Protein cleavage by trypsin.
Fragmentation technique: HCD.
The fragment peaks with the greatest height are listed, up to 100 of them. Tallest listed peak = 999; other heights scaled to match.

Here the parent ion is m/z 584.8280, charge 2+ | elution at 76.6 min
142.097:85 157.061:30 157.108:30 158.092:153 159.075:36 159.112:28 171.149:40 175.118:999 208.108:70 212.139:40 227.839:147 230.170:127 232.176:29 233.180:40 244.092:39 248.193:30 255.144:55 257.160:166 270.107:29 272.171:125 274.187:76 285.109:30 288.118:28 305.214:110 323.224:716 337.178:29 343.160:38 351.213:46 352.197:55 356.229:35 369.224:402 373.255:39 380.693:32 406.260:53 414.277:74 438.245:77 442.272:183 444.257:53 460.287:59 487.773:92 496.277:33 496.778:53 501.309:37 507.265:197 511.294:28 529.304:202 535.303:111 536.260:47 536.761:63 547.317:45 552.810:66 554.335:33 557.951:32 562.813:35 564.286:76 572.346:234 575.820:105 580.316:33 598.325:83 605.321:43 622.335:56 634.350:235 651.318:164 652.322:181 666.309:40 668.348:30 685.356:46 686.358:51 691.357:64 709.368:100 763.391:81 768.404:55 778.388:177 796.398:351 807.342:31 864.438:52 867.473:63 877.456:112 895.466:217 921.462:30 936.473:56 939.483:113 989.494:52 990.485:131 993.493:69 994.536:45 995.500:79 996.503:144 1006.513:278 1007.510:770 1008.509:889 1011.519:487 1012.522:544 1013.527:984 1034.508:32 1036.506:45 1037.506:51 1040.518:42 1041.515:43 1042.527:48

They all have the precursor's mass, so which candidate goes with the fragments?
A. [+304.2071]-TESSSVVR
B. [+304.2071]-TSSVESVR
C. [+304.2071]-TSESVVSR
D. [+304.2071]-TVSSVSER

[+304.2071]-TESSSVVR, candidate A. Series b and y, matched ions: 14 for A, 7 for B, 8 for C and 4 for D.

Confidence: almost certain
Interpreted peaks:
mz,ion
175.118,y1 +R
274.187,y2 +V
373.255,y3 +V
460.287,y4 +S
547.317,y5 +S
634.350,y6 +S
763.391,y7 +E
406.260,b1 +[+304.2071]-T
535.303,b2 +E
622.335,b3 +S
709.368,b4 +S
796.398,b5 +S
895.466,b6 +V
994.536,b7 +V
157.108,y1-H2O
158.092,y1-NH3
257.160,y2-NH3
356.229,y3-NH3
442.272,y4-H2O
529.304,y5-H2O
691.357,b4-H2O
778.388,b5-H2O
877.456,b6-H2O
768.404,a5
867.473,a6
575.820,precursor-H2O(2+)
305.214,tag ion